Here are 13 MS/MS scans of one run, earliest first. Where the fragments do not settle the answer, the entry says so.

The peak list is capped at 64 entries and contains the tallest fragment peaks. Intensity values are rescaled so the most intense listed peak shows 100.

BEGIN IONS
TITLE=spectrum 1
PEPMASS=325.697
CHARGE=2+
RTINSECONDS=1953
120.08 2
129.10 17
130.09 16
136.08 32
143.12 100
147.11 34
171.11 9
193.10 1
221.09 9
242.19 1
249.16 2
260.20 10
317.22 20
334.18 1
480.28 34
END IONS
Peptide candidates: no peptide assigned
Measured neutral mass: 649.379 Da

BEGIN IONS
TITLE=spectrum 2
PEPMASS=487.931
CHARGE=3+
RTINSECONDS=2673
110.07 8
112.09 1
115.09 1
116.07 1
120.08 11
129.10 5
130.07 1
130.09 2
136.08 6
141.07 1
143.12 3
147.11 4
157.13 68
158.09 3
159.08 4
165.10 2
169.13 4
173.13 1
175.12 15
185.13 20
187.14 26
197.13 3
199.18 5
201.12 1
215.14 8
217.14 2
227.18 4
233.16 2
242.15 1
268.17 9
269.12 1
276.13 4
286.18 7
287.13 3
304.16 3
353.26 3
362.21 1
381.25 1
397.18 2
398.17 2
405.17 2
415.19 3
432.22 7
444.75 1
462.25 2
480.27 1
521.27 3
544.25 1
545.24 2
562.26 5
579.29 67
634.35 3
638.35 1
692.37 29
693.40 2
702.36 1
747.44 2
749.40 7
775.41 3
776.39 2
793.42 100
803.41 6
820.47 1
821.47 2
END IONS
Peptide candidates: unidentified
Measured neutral mass: 1460.771 Da

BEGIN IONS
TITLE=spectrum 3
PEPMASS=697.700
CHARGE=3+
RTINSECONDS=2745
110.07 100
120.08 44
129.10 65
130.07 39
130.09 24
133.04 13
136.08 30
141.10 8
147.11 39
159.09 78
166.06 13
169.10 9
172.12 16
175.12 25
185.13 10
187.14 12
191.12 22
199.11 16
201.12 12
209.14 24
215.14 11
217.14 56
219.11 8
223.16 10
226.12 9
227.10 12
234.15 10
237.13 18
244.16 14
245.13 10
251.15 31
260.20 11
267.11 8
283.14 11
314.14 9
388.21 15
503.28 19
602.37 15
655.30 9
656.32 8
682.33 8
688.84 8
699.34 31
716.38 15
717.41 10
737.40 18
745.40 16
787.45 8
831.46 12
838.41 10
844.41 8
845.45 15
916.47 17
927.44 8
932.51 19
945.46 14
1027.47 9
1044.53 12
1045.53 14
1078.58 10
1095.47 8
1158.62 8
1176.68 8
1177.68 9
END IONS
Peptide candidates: none found
Measured neutral mass: 2090.078 Da

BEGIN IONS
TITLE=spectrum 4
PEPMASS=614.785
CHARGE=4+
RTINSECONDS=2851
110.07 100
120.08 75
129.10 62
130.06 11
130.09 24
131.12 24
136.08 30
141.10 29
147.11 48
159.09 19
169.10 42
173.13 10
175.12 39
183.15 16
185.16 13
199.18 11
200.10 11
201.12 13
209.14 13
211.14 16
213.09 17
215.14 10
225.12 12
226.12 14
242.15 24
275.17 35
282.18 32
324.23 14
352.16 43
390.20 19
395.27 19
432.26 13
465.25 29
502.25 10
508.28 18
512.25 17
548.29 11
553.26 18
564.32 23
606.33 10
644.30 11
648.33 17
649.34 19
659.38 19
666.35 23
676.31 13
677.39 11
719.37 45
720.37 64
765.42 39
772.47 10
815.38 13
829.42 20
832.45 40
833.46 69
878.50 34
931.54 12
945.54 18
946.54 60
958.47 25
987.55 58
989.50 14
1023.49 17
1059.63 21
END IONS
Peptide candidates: none found
Measured neutral mass: 2455.111 Da
Some peaks fit a peptide that may have been co-isolated: APILIATDVASR, 2+, precursor 613.86. Ions: 169.10 is b_2; 175.12 is y_1; 282.18 is b_3; 395.27 is b_4; 648.33 is y_6; 719.37 is y_7; 832.45 is y_8; 945.54 is y_9

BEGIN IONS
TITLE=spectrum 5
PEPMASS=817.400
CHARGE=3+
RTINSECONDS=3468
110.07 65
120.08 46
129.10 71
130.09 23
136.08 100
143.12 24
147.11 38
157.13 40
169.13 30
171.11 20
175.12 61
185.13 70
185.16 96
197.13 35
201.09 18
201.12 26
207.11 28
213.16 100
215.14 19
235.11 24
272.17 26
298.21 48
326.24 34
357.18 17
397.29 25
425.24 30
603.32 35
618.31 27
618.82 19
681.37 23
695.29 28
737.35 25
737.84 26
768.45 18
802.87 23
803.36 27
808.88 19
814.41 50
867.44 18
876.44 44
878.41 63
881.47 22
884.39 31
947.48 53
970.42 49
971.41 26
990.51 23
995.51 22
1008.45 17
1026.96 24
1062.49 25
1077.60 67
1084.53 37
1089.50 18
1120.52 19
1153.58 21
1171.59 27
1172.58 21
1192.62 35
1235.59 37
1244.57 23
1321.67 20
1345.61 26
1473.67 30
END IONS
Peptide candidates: not identified
Measured neutral mass: 2449.178 Da

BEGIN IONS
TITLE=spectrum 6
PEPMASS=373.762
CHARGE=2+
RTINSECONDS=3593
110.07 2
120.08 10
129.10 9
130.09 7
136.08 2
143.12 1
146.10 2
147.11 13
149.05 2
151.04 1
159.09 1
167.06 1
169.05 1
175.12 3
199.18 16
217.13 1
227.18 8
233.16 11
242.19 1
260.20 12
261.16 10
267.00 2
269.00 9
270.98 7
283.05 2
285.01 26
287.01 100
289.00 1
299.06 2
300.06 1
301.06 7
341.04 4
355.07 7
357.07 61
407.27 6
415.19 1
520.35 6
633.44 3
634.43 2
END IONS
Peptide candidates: unknown
Measured neutral mass: 745.509 Da

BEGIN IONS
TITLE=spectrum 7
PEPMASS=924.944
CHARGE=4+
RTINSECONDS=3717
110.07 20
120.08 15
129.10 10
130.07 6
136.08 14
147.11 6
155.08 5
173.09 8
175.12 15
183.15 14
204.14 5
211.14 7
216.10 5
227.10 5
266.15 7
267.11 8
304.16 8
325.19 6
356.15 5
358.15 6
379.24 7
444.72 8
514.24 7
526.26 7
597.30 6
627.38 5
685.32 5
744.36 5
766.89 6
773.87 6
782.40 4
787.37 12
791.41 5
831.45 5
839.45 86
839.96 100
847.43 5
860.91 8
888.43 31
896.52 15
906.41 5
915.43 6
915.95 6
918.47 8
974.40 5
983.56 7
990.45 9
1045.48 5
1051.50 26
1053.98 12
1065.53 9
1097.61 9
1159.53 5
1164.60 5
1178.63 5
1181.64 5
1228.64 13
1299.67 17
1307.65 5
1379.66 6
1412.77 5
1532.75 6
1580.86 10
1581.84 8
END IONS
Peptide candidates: unidentified
Measured neutral mass: 3695.747 Da
Some peaks fit a peptide that may have been co-isolated: YGHGVSEEDKGFGPIFEEQPINTIYPEESLEGK, 4+, precursor 924.69. Ions: 147.11 is y_1; 204.14 is y_2; 358.15 is b_3; 514.24 is b_5; 888.43 is y_8; 1051.50 is y_9; 1379.66 is y_12

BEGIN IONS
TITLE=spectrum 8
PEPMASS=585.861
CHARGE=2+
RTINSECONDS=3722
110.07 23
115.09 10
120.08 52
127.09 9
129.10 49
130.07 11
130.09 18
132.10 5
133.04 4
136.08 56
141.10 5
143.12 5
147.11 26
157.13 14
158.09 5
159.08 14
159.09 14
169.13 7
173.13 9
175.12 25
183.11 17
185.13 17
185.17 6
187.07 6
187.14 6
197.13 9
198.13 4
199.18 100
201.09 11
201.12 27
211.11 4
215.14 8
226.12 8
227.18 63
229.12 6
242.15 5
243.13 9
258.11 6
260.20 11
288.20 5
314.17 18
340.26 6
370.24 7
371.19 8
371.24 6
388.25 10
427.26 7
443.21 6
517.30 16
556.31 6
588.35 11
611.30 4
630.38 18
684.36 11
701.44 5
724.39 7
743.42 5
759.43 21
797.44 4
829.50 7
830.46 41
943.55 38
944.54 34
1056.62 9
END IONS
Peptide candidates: unassigned
Measured neutral mass: 1169.707 Da
Some peaks fit a peptide that may have been co-isolated: ILLAELEQLK, 2+, precursor 585.36. Ions: 147.11 is y_1; 227.18 is b_2; 260.20 is y_2; 340.26 is b_3; 388.25 is y_3; 517.30 is y_4; 630.38 is y_5; 759.43 is y_6; 830.46 is y_7; 943.55 is y_8

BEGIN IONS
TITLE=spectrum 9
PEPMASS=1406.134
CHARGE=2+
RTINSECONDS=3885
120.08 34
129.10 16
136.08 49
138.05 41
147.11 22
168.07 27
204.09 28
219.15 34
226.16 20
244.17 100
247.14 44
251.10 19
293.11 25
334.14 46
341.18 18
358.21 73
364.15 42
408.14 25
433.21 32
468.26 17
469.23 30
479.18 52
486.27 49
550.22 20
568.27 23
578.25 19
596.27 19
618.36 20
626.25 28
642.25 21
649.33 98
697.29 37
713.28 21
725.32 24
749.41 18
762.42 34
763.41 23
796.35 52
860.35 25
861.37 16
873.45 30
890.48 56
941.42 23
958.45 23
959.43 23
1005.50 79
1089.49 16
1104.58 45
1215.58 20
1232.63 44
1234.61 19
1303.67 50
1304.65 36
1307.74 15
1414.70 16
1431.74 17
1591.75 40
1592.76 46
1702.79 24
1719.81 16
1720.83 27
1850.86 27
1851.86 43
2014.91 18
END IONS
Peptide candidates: no confident match
Measured neutral mass: 2810.253 Da

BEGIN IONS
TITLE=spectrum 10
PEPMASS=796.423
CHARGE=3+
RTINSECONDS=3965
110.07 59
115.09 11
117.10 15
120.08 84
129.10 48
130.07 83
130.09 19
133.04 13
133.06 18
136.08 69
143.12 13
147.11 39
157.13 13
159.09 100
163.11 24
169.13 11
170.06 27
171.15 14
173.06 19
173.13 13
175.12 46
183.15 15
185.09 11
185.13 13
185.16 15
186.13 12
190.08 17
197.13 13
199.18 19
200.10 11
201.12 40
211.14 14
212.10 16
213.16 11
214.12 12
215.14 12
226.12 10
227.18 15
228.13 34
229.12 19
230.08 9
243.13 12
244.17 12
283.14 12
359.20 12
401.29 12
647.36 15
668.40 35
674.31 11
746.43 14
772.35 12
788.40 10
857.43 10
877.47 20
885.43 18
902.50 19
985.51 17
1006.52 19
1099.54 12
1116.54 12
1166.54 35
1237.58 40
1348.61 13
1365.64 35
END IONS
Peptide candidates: no peptide assigned
Measured neutral mass: 2386.247 Da
Some peaks fit a peptide that may have been co-isolated: VQQAC(+57.02)EMVMDILR, 2+, precursor 796.88. Ions: 175.12 is y_1; 228.13 is b_2; 401.29 is y_3; 877.47 is y_7; 1166.54 is y_9; 1237.58 is y_10; 1365.64 is y_11

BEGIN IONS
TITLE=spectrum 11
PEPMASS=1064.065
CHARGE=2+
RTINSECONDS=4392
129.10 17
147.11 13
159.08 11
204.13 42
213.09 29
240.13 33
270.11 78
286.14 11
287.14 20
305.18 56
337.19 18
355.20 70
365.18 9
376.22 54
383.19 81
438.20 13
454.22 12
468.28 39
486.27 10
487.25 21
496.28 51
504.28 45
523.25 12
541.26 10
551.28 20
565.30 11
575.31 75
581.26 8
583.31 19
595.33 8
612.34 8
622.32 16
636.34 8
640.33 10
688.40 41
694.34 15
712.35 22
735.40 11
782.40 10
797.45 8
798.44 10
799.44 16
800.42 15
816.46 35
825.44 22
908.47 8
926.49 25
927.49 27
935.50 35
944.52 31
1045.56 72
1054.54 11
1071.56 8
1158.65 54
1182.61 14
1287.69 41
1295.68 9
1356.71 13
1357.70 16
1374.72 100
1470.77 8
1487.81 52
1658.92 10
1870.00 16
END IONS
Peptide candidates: {"ASVPDGLLSELTQQLAQATGK": "strong"}
Chemical formula: C91H155N25O33
Share of listed intensity explained: 79%
Bonds covered: 17 of 20
Measured neutral mass: 2126.115 Da
Identified fragments: 147.11 is y_1; 204.13 is y_2; 305.18 is y_3; 376.22 is y_4; 504.28 is y_5; 575.31 is y_6; 688.40 is y_7; 816.46 is y_8; 944.52 is y_9; 1045.56 is y_10; 1158.65 is y_11; 1287.69 is y_12; 1374.72 is y_13; 1487.81 is y_14; 1870.00 is y_18; 935.50 is y_18^2; 159.08 is b_2; 355.20 is b_4; 640.33 is b_7; 129.10 is y_1-H2O; 486.27 is y_5-H2O; 487.25 is y_5-NH3; 798.44 is y_8-H2O; 799.44 is y_8-NH3; 927.49 is y_9-NH3; 1356.71 is y_13-H2O; 1357.70 is y_13-NH3; 1470.77 is y_14-NH3; 240.13 is b_3-H2O; 337.19 is b_4-H2O; 622.32 is b_7-H2O; 735.40 is b_8-H2O; 612.34 is a_7; 213.09 is PD internal; 270.11 is PDG internal; 286.14 is DGL internal; 383.19 is PDGL internal; 496.28 is PDGLL internal; 583.31 is PDGLLS internal

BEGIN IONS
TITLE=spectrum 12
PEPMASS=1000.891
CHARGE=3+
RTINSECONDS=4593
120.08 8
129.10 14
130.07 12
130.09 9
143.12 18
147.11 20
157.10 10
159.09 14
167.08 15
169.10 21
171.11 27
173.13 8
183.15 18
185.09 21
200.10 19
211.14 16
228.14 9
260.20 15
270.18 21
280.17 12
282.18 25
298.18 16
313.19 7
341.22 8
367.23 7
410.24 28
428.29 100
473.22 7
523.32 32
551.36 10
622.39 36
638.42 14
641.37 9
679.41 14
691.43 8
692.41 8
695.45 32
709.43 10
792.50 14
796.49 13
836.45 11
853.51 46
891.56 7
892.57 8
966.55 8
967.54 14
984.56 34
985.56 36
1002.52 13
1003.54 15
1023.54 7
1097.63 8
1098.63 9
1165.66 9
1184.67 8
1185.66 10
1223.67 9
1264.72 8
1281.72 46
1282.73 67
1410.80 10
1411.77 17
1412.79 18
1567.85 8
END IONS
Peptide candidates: {"GLVPLAQIVSWAQAGVEPSIMGTGPIPAIK": "very strong"}
Chemical formula: C138H226N34O38S
Share of listed intensity explained: 84%
Bonds covered: 18 of 29
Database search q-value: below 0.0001
Measured neutral mass: 2999.651 Da
Identified fragments: 147.11 is y_1; 260.20 is y_2; 428.29 is y_4; 638.42 is y_6; 695.45 is y_7; 796.49 is y_8; 853.51 is y_9; 984.56 is y_10; 1097.63 is y_11; 1184.67 is y_12; 1281.72 is y_13; 641.37 is y_13^2; 171.11 is b_2; 270.18 is b_3; 367.23 is b_4; 551.36 is b_6; 679.41 is b_7; 792.50 is b_8; 891.56 is b_9; 129.10 is y_1-H2O; 130.09 is y_1-NH3; 966.55 is y_10-H2O; 1003.54 is y_20-NH3^2; 143.12 is a_2; 157.10 is GV internal; 167.08 is PS-H2O internal; 169.10 is PA internal; 183.15 is PL-CO internal; 185.09 is PS internal; 200.10 is AQ internal; 211.14 is PL internal; 228.14 is AGV internal; 280.17 is PSI-H2O internal; 282.18 is PLA internal; 298.18 is PSI internal; 313.19 is LAQ internal; 341.22 is QIV internal; 410.24 is PLAQ internal; 473.22 is SWAQ internal; 523.32 is PLAQI internal; 622.39 is PLAQIV internal; 159.09 is W immonium; 985.56 is y_10 13C; 1098.63 is y_11 13C; 1185.66 is y_12 13C; 1282.73 is y_13 13C

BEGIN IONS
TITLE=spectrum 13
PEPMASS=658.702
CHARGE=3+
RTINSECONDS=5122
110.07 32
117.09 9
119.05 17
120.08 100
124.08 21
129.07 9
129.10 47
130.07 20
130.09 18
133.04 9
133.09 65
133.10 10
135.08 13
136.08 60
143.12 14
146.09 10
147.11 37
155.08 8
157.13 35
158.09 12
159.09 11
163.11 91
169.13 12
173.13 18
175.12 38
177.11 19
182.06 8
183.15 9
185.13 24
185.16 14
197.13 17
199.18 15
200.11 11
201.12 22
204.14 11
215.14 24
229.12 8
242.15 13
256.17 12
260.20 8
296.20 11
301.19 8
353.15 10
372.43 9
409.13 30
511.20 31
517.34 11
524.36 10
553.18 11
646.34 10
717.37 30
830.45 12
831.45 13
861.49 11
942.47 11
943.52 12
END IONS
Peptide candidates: no confident match
Measured neutral mass: 1973.084 Da

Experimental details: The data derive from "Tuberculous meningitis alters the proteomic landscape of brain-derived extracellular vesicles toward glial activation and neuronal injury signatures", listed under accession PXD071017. Source organism: Oryctolagus cuniculus. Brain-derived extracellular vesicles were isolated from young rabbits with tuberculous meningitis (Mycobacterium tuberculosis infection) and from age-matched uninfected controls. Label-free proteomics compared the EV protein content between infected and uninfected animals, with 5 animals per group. Experimental condition: material: brain-derived extracellular vesicles. Proteins were subjected to digestion with trypsin. Source instrument: Orbitrap Exploris 240.